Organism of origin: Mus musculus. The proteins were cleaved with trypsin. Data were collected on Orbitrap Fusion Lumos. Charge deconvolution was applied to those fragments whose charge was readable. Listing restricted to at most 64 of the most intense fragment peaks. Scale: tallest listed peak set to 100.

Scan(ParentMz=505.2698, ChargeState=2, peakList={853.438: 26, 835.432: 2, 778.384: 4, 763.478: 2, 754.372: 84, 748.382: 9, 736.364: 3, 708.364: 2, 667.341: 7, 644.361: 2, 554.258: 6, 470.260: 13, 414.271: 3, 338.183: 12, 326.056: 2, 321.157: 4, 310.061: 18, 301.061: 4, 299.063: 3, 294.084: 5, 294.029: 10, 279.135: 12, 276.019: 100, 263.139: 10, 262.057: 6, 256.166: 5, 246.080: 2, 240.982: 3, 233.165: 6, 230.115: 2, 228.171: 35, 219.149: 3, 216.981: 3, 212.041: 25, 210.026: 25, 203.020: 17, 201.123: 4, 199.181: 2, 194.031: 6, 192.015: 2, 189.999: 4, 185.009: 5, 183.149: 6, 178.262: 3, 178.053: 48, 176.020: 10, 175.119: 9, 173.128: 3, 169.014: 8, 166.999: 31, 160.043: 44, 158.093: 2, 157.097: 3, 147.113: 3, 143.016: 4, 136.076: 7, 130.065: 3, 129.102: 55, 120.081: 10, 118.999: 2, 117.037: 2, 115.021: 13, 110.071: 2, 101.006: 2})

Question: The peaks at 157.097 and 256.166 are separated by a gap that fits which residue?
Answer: Gap: 99.069 | Match: valine (V) | Residue mass: 99.068

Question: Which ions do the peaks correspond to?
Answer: 129.102 a1, 136.076 immonium Y, 157.097 b1, 158.093 y1-NH3, 175.119 y1, 228.171 a2, 256.166 b2, 321.157 y2-NH3, 338.183 y2, 554.258 y4, 667.341 y5, 736.364 y6-H2O, 754.372 y6, 853.438 y7

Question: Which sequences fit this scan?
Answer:
* [Carbamidomethyl]-VVSLSEYR, fairly confident, 90%

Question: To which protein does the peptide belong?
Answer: Nucleolar protein 56 (Nop56, Q9D6Z1), residues 271 to 278.

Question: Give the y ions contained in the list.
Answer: y1, y2, y4, y5, y6 and y7.

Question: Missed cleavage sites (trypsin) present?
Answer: Zero missed sites.

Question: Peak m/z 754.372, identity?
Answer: It is y6 at m/z 754.372: the last 6 residues (SLSEYR), charge 1+.